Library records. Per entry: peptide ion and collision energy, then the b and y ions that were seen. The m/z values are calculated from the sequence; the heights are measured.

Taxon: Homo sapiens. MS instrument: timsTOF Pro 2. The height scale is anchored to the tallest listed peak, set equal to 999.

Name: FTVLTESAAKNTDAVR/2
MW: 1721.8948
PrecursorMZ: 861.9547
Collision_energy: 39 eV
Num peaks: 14
348.192 794 b3
561.299 346 y5
562.324 717 b5
675.342 320 y6
803.437 295 y7
849.435 666 b8
874.474 589 y8
945.511 679 y9
1032.543 371 y10
1161.586 282 y11
1162.610 410 b11
1262.634 999 y12
1263.658 269 b12
1378.685 397 b13

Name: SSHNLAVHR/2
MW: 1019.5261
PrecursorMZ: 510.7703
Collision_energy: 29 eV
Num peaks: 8
312.130 678 b3
312.178 518 y2
411.246 80 y3
482.283 496 y4
595.367 613 y5
709.363 284 b7
709.410 999 y6
846.422 262 b8

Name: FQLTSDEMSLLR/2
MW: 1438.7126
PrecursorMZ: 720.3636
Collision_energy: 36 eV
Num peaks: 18
276.134 730 b2
288.203 217 y2
389.218 182 b3
401.287 161 y3
488.319 136 y4
490.266 136 b4
577.298 154 b5
619.360 115 y5
692.325 80 b6
748.402 140 y6
821.368 157 b7
863.429 178 y7
950.461 514 y8
952.408 84 b8
1039.440 182 b9
1051.509 569 y9
1164.593 999 y10
1292.651 87 y11

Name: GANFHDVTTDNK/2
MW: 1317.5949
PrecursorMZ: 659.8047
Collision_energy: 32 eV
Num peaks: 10
376.183 425 y3
477.230 999 y4
578.278 297 y5
642.263 445 b6
741.331 198 b7
792.373 99 y7
842.379 564 b8
929.432 495 y8
943.427 366 b9
1058.454 702 b10

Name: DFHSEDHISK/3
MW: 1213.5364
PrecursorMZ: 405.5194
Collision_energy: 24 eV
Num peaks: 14
347.229 999 y3
400.162 475 b3
408.198 397 y7^2
434.665 432 b7^2
476.728 652 y8^2
484.288 510 y4
491.207 545 b8^2
534.723 482 b9^2
550.262 298 y9^2
616.236 376 b5
728.357 305 y6
731.263 354 b6
815.389 446 y7
868.322 213 b7

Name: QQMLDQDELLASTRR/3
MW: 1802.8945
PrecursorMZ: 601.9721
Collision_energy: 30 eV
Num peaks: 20
257.124 61 b2
352.214 95 y6^2
388.165 110 b3
408.756 247 y7^2
432.268 69 y3
473.277 99 y8^2
519.300 72 y4
530.791 137 y9^2
590.337 37 y5
594.820 275 y10^2
616.276 54 b5
652.334 999 y11^2
703.421 57 y6
708.876 483 y12^2
774.396 434 y13^2
815.399 38 b14^2
816.505 44 y7
838.425 175 y14^2
945.548 88 y8
988.404 79 b8

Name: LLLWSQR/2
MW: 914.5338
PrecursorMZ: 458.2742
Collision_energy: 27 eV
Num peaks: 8
227.175 42 b2
303.178 45 y2
340.259 29 b3
390.210 224 y3
526.339 28 b4
576.289 729 y4
689.373 999 y5
802.457 310 y6

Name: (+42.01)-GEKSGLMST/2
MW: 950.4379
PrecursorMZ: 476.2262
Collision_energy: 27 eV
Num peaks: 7
451.222 999 y4
508.244 630 y5
595.276 836 y6
614.314 500 b6
723.371 586 y7
745.355 619 b7
852.413 239 y8

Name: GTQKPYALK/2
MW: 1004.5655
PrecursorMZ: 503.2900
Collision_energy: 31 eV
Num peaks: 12
260.197 442 y2
287.135 497 b3
331.234 539 y3
415.230 321 b4
494.297 672 y4
512.283 194 b5
591.350 999 y5
675.346 430 b6
719.445 654 y6
746.383 466 b7
847.504 678 y7
859.467 569 b8